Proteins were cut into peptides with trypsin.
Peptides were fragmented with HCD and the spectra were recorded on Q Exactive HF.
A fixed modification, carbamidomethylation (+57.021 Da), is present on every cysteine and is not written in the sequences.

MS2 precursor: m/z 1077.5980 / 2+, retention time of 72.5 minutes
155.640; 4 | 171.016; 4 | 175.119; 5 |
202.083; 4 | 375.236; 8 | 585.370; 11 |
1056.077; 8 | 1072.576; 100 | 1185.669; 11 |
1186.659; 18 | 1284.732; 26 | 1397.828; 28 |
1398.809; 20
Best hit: NSGLASQVIVLPPFQIDLSR
How sure: probable, 90%
Modifications: none; Elemental formula: C97H160N26O29; Theoretical neutral mass: 2153.1845 Da; Precursor error: -1.4 ppm; Bond coverage: 7 of 19; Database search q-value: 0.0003; Measured neutral mass: 2153.181 Da; Order not shown by the fragments: N1-S2, G3-V8, P12-D17, L18-S19
Annotation:
y1	175.119
b2	202.083
y3	375.236
y9	1072.576
y10	1185.669
y11	1284.732
y12	1397.828